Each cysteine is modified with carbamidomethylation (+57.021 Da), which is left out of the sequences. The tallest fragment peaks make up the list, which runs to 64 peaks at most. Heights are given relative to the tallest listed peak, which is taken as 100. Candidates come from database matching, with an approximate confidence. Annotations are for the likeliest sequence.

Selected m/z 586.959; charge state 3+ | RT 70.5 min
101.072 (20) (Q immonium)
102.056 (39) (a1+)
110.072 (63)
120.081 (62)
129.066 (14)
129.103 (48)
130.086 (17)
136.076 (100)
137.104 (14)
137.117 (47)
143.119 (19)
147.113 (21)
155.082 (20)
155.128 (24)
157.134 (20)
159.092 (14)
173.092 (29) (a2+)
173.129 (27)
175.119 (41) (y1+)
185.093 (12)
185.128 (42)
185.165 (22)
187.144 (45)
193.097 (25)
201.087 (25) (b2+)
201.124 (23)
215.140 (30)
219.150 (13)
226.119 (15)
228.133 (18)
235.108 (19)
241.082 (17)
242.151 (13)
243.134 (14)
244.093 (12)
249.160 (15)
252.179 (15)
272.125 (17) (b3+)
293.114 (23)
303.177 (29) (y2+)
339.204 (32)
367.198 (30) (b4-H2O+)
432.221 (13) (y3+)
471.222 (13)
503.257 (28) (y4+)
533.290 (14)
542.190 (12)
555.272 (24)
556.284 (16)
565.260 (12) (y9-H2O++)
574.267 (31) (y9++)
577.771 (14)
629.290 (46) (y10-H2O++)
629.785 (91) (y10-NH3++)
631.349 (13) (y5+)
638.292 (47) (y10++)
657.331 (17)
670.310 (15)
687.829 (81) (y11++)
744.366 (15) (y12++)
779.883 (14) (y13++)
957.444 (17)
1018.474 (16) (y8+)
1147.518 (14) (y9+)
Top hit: EAALVQQ[Deamidated]EEEKAEQR [almost certain, 98%]
PTMs: deamidation on Q7
Calculated monoisotopic mass: 1757.8432 Da
Share of listed intensity explained: 38%
Source protein: Spliceosome associated factor 3, U4/U6 recycling protein (SART3, Q15020)
Protein positions: 587-601
Measured neutral mass: 1757.855 Da
Order not fixed by the main ion series: E1-A2

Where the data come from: The sample originates from Homo sapiens. Experimental condition: material: formalin-fixed paraffin-embedded tumor tissue; clinical group: diffuse large B-cell lymphoma; mixed: patient tumor and super-SILAC cell line standard; extract: tryptic peptides, strong anion exchange fractionation. Digestion: trypsin. Dissociation method: HCD.